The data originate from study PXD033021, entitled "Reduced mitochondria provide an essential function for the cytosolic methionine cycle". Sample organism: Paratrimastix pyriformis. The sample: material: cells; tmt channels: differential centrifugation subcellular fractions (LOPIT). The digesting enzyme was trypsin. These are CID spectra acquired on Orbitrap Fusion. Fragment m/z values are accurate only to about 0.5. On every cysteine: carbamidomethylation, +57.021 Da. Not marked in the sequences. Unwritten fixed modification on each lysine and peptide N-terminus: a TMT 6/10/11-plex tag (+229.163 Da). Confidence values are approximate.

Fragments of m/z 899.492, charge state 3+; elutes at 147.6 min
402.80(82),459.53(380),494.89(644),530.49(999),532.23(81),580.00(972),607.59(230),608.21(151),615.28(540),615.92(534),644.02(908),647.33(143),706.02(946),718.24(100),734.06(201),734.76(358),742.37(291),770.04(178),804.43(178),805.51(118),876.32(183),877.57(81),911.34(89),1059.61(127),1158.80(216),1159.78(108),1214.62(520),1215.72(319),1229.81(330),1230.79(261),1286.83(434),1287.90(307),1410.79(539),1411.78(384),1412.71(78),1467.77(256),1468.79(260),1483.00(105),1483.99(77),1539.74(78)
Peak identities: 532.23: y6; 647.33: y7; 718.24: y8; 876.32: y10; 1214.62: y14; 608.21: y14^2+; 1410.79: y16; 706.02: y16^2+; 1467.77: y17; 734.76: y17^2+; 770.04: y18^2+; 804.43: b5; 402.80: b5^2+; 459.53: b6^2+; 494.89: b7^2+; 1059.61: b8; 530.49: b8^2+; 1158.80: b9; 580.00: b9^2+; 1229.81: b10; 1286.83: b11; 644.02: b11^2+; 1483.00: b13; 742.37: b13^2+; 911.34: b17^2+; 805.51: b5 isotope; 1159.78: b9 isotope; 1215.72: y14 isotope; 1230.79: b10 isotope; 1287.90: b11 isotope; 1411.78: y16 isotope; 1468.79: y17 isotope; 1483.99: b13 isotope
Suggested sequence: YIVAQLAAVAGPVPAAVSAADGGDAGR [90%]
Modifications: only the fixed ones; Intensity explained: 86%; Backbone bonds with an ion: 12 of 26; Protein match: Linear gramicidin synthase subunit C (PAPYR_2616, A0ABQ8UQN4); Taxon: Paratrimastix pyriformis; Observed mass: 2695.454 Da; Order not shown by the fragments: Y1-Q5, P12-V13, P14-V17, S18-A19, G22-R27